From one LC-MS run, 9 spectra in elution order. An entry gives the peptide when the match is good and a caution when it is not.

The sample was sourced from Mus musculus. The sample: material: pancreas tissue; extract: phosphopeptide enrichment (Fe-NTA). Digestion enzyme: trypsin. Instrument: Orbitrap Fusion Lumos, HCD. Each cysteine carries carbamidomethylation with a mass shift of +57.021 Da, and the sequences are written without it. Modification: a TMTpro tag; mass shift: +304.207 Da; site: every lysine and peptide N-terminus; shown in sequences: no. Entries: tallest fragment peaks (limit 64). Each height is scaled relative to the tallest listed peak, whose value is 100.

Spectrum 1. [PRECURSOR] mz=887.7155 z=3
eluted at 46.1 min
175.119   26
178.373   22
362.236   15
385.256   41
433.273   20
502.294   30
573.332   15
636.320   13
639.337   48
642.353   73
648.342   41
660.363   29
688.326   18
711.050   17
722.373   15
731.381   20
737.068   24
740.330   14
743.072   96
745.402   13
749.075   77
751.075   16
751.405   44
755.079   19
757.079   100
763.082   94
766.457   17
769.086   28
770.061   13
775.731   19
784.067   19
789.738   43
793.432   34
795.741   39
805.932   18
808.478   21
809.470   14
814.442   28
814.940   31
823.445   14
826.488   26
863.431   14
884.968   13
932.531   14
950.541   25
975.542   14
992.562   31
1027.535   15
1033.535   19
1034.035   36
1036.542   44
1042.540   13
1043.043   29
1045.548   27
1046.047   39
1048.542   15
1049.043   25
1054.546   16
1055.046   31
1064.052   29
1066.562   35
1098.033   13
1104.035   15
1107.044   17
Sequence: GAS[Phospho]AS[Phospho]PQGRQS[Phospho]PS[Phospho]PSTRPIR [very likely]
Neutral mass: 2660.125 Da
Labelled peaks: y1 +R 175.119; y3 +PI 385.256; y7 826.488; b1 +G 362.236; b2 +A 433.273; y7-H2O 808.478; y7-NH3 809.470; y9-H3PO4 992.562; y15-H3PO4^2+ 863.431; b3-H3PO4 502.294; b4-H3PO4 573.332; b5-H3PO4 740.330

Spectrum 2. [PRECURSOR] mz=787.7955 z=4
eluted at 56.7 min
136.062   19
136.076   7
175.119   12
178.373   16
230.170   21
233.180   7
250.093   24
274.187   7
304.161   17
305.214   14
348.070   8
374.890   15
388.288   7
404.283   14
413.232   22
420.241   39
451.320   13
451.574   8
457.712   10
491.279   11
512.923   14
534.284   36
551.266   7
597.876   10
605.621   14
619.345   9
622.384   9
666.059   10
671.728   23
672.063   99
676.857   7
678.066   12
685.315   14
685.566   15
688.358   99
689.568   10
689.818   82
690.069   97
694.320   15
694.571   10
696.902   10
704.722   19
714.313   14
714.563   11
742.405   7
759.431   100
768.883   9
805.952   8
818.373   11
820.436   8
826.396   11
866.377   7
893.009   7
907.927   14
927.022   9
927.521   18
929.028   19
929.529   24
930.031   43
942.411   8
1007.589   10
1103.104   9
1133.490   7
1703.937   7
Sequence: DAS[Phospho]S[Phospho]DS[Phospho]EYDS[Phospho]DDDRTKEER [very likely]
Neutral mass: 3147.153 Da
Labelled peaks: y1 +R 175.119; y2 +E 304.161; y6^3+ 374.890; y7^2+ +D 619.345; y7^3+ 413.232; y8^2+ +D 676.857; y8^3+ 451.574; b1 +D 420.241; b2 +A 491.279; y10-H3PO4^2+ 768.883; y11-H3PO4^2+ 826.396; y11-H2O^2+ 866.377; y12-H3PO4^2+ 907.927; imm Y 136.076; intact tag 305.214

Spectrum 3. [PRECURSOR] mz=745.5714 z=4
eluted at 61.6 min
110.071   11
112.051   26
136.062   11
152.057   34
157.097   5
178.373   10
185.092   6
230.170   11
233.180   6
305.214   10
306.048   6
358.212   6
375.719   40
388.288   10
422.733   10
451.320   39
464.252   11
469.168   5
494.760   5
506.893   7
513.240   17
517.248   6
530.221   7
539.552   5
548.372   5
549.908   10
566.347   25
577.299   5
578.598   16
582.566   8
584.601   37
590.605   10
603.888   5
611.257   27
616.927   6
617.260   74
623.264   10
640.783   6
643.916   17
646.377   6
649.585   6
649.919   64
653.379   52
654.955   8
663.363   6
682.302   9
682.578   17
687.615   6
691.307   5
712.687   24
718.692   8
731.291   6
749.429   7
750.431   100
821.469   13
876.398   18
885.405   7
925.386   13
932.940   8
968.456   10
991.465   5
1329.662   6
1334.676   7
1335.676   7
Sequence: QRGS[Phospho]ET[Phospho]GS[Phospho]ETHESDLAPSDK [toss-up]; else QRGS[Phospho]ET[Phospho]GSET[Phospho]HESDLAPSDK [long shot]; else QRGS[Phospho]ET[Phospho]GSETHES[Phospho]DLAPSDK [long shot]
Neutral mass: 2978.256 Da
Labelled peaks for the leading candidate: y1 +K 451.320; y2 +D 566.347; y3 +S 653.379; y4 +P 750.431; y4^2+ 375.719; y5 +A 821.469; b14^3+ 682.578; b4-H3PO4^2+ 358.212; b5-H3PO4^2+ 422.733; b6-H3PO4^2+ 513.240; internal-HESD 469.168; imm H 110.071; intact tag 305.214

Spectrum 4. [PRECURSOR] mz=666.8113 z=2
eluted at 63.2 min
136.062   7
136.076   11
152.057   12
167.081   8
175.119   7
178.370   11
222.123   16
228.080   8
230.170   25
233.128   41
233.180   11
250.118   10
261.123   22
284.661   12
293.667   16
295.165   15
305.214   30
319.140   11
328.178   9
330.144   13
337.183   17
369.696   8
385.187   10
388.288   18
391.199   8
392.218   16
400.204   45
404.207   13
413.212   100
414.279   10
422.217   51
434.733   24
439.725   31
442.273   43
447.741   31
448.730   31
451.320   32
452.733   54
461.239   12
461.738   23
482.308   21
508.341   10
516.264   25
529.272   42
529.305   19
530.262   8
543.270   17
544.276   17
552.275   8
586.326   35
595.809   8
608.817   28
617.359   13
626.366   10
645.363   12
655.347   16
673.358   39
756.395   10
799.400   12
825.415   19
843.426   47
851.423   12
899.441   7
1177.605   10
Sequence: HSGSTS[Phospho]PYL [very likely]
Neutral mass: 1331.608 Da
Labelled peaks: y2 +YL 295.165; y3 +P 392.218; b1 +H 442.273; b2 +S 529.305; b3 +G 586.326; b4 +S 673.358; b4^2+ 337.183; y4-H3PO4 461.239; b4-H2O 655.347; b4-H2O^2+ 328.178; b5-H2O 756.395; b6-H3PO4 843.426; b6-H3PO4^2+ 422.217; b8-H3PO4^2+ 552.275; a1 414.279; a4 645.363; imm Y 136.076; intact tag 305.214

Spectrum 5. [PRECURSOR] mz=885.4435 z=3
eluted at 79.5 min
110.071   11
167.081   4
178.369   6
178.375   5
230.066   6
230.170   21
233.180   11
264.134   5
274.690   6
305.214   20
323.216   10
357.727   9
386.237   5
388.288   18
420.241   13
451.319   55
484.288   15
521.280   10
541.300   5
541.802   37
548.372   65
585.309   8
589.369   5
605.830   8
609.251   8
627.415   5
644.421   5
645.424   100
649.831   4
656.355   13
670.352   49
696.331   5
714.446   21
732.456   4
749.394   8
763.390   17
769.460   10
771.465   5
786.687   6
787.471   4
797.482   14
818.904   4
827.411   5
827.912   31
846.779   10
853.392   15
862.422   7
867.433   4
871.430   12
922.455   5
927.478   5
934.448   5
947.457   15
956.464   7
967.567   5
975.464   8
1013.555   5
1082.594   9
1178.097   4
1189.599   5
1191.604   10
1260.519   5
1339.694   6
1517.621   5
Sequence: DKDDQEWESTS[Phospho]PPK [very likely]; else DKDDQEWES[Phospho]TSPPK [long shot]
Neutral mass: 2653.309 Da
Labelled peaks for the leading candidate: y1 +K 451.319; y2 +P 548.372; y2^2+ 274.690; y3 +P 645.424; y3^2+ 323.216; b1 +D 420.241; b3 +KD 967.567; b3^2+ 484.288; b4 +D 1082.594; b4^2+ 541.802; b5^2+ +Q 605.830; b6 +E 1339.694; b6^2+ 670.352; b7^2+ +W 763.390; b8^2+ +E 827.912; b9^2+ +S 871.430; y3-H2O 627.415; y4-H3PO4 714.446; y4-H3PO4^2+ 357.727; b8-H2O^2+ 818.904; b9-H2O^2+ 862.422; b11-H3PO4^2+ 956.464; intact tag 305.214

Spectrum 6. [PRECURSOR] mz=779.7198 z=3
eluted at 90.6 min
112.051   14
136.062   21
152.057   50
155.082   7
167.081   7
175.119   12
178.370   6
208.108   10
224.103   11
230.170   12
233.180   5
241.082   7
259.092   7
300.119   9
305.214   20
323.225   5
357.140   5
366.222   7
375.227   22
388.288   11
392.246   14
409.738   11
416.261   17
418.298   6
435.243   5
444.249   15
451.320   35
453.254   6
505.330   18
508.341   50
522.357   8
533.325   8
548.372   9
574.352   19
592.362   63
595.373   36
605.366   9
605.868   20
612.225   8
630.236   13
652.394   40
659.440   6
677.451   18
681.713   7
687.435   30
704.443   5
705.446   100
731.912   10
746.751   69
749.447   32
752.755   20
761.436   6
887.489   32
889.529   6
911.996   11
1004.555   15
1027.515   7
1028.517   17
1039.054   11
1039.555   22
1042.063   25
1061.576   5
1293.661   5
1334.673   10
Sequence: SLSLPSDGTGDSS[Phospho]PGSGK [very likely]; else SLSLPSDGTGDS[Phospho]SPGSGK [long shot]
Neutral mass: 2336.138 Da
Labelled peaks for the leading candidate: y1 +K 451.320; y2 +G 508.341; y3 +S 595.373; y4 +G 652.394; y5 +P 749.447; y5^2+ 375.227; b1 +S 392.246; b2 +L 505.330; b3 +S 592.362; b4 +L 705.446; b6 +PS 889.529; b7 +D 1004.555; b8 +G 1061.576; b11 +TGD 1334.673; y5-H2O^2+ 366.222; y6-H3PO4^2+ 409.738; y7-H3PO4^2+ 453.254; b3-H2O 574.352; b4-H2O 687.435; a4 677.451; internal-PG 155.082; internal-PSD 300.119; internal-PSDG 357.140; intact tag 305.214

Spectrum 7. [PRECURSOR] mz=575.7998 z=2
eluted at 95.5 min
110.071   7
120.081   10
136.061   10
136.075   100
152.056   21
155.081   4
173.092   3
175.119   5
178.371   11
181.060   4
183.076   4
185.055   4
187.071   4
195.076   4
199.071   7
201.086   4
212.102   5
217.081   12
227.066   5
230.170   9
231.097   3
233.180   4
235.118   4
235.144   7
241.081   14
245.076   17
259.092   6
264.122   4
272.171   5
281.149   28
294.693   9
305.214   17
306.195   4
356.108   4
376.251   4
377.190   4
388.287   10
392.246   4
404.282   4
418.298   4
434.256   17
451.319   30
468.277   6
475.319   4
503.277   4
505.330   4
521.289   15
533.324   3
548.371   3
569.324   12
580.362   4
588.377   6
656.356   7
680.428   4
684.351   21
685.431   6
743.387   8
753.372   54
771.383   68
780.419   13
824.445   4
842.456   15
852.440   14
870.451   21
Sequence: ESYSVYV [very likely]
Neutral mass: 1149.585 Da
Labelled peaks: y2 +YV 281.149; b1 +E 434.256; b2 +S 521.289; b3 +Y 684.351; b4 +S 771.383; b5 +V 870.451; b2-H2O 503.277; b4-H2O 753.372; b5-H2O 852.440; a3 656.356; a4 743.387; a5 842.456; imm Y 136.075; intact tag 305.214

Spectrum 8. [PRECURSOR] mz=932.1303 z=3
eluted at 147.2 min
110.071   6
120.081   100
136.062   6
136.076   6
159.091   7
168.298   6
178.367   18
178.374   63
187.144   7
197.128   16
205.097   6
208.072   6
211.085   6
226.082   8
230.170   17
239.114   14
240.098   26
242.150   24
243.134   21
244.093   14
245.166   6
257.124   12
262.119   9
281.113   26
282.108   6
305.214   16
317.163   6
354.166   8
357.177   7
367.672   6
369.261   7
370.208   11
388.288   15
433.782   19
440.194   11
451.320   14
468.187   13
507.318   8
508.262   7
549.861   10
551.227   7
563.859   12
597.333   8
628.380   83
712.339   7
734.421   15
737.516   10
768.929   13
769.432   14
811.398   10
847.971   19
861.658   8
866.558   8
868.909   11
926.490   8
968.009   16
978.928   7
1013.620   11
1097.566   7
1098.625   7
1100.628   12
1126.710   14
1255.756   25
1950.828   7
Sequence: KEFLEPDS[Phospho]WETLDQQQL [near certain]
Neutral mass: 2793.369 Da
Labelled peaks: b1 +K 737.516; b1^2+ 369.261; b2 +E 866.558; b2^2+ 433.782; b3 +F 1013.620; b3^2+ 507.318; b4 +L 1126.710; b4^2+ 563.859; b5 +E 1255.756; b5^2+ 628.380; b7^2+ +PD 734.421; y2-H2O 242.150; y2-NH3 243.134; y3-H2O 370.208; b8-H3PO4^2+ 768.929; b10-H3PO4^2+ 926.490; internal-LDQ 357.177; imm F 120.081; imm W 159.091; intact tag 305.214; b8-H3PO4^2+ isotope 769.432

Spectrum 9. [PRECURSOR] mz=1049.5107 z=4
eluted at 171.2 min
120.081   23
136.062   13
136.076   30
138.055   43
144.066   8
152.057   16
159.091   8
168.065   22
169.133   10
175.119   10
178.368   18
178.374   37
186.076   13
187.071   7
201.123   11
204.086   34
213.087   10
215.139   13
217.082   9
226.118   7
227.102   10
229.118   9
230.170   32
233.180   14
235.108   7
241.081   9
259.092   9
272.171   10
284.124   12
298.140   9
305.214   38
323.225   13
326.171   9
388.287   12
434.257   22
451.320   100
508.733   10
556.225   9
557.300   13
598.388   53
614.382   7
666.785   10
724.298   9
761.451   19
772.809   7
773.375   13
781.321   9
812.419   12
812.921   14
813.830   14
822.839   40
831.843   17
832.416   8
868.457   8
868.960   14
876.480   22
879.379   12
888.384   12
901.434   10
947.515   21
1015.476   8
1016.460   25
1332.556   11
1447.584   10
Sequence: HDSEQDNSDN[Deamidated]NTIFVQGLGENVTIESVADYFK [very likely]
Neutral mass: 4194.014 Da
Labelled peaks: y1 +K 451.320; y2 +F 598.388; y3 +Y 761.451; y4 +D 876.480; y5 +A 947.515; b2 +HD 557.300; b4 +SE 773.375; b5 +Q 901.434; b6 +D 1016.460; b6^2+ 508.733; b9 +NSD 1332.556; b9^2+ 666.785; b10 +N[Deamidated] 1447.584; b10^2+ 724.298; b11^2+ +N 781.321; b12^2+ +T 831.843; b13^2+ +I 888.384; b11-NH3^2+ 772.809; b12-H2O^2+ 822.839; b13-H2O^2+ 879.379; internal-GE 187.071; internal-VT 201.123; internal-TI 215.139; internal-SE 217.082; imm F 120.081; imm Y 136.076; intact tag 305.214